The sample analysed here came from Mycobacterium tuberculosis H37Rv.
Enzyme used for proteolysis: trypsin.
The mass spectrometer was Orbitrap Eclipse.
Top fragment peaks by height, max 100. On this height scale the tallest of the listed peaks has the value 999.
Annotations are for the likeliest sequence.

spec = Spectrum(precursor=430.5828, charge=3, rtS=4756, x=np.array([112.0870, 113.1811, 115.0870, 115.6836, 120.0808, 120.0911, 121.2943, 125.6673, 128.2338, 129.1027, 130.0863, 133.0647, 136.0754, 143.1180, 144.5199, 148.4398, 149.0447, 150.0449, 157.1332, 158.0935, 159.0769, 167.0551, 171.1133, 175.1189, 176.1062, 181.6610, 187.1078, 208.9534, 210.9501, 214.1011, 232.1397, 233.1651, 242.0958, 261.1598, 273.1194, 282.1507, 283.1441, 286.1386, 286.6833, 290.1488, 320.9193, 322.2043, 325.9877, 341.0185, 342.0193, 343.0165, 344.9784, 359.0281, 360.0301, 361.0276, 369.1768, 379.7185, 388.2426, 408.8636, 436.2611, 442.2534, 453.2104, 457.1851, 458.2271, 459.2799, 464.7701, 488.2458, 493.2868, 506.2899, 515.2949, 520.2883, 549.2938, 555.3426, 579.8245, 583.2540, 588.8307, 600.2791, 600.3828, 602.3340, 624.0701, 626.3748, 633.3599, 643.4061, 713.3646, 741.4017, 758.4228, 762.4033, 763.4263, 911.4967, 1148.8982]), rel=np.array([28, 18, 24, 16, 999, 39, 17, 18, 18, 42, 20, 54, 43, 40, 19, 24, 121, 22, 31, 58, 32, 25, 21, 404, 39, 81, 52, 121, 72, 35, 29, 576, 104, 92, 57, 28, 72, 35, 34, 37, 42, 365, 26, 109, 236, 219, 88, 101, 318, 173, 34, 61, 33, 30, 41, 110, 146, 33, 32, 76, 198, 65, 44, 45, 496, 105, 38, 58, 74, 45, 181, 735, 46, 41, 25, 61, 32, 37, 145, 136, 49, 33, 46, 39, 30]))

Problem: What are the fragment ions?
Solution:
112.0870 → imm R-NH3
120.0808 → imm F
143.1180 → GI-CO internal
158.0935 → y1-NH3
159.0769 → TG internal
171.1133 → GI internal
175.1189 → y1
233.1651 → a2
261.1598 → b2
286.1386 → GID internal
286.6833 → y5(2+)
322.2043 → y6(2+)
379.7185 → y7(2+)
388.2426 → y3
436.2611 → y8(2+)
442.2534 → y4-NH3
459.2799 → y4
464.7701 → y9(2+)
506.2899 → y10-H2O(2+)
515.2949 → y10(2+)
555.3426 → y5-NH3
579.8245 → y11-H2O(2+)
588.8307 → y11(2+)
626.3748 → y6-NH3
643.4061 → y6
741.4017 → y7-NH3
758.4228 → y7
911.4967 → y9-NH3

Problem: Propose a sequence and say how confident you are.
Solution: LFTGIDALAGRR
Estimated probability: 99%